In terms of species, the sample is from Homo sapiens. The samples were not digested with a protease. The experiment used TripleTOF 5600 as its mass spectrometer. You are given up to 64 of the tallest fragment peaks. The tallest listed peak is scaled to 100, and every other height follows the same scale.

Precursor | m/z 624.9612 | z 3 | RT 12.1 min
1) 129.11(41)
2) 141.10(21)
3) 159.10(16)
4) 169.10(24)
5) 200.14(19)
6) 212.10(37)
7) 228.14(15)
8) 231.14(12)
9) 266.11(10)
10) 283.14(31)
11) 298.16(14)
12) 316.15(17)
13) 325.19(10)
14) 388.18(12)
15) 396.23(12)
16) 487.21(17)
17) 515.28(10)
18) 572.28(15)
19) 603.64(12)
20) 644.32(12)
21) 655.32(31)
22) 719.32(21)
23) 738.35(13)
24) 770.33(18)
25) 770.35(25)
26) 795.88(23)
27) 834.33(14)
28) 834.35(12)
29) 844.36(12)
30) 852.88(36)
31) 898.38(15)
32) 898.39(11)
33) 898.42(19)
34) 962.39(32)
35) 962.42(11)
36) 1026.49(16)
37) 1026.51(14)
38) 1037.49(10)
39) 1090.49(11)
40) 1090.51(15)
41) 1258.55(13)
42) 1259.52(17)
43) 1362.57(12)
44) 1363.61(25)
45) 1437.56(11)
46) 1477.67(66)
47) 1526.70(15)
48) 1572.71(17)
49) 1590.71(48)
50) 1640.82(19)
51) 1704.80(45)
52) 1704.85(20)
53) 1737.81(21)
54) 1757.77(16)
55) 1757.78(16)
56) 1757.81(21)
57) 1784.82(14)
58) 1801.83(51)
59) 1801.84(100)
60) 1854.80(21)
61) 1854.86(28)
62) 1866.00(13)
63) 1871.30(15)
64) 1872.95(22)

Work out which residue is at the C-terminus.
That is proline (P).

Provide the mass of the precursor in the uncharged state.
1871.862 Da. Working: subtract the proton mass 1.00728 from the m/z, then multiply by 3.

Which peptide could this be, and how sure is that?
* APNLNSWKQDM[+15.9949]ERGNP: 99%

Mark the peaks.
a2+ at 141.10; y2-H2O+ at 212.10; b3-NH3+ at 266.11; b3+ at 283.14; internal PNL at 325.19; b4+ at 396.23; y5+ at 572.28; y6-CH4SO+ at 655.32; y6+ at 719.32; y7-CH4SO+ at 770.35; y13++ at 795.88; y7+ at 834.35; y14++ at 852.88; y8+ at 962.39; y9+ at 1090.49; y10-H2O+ at 1258.55; y11+ at 1363.61; y12+ at 1477.67; y13-H2O+ at 1572.71; y13+ at 1590.71; y14+ at 1704.80; b15+ at 1757.81; y15-NH3+ at 1784.82; y15+ at 1801.83

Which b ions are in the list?
b3, b4 and b15.

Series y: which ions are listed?
y5, y6, y7, y8, y9, y11, y12, y13, y14 and y15.

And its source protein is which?
Semaphorin-4A (SEMA4A, Q9H3S1), residues 528 to 543.

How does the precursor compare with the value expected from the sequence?
Taking 624.9601 as the calculated m/z, the error equals +1.8 ppm.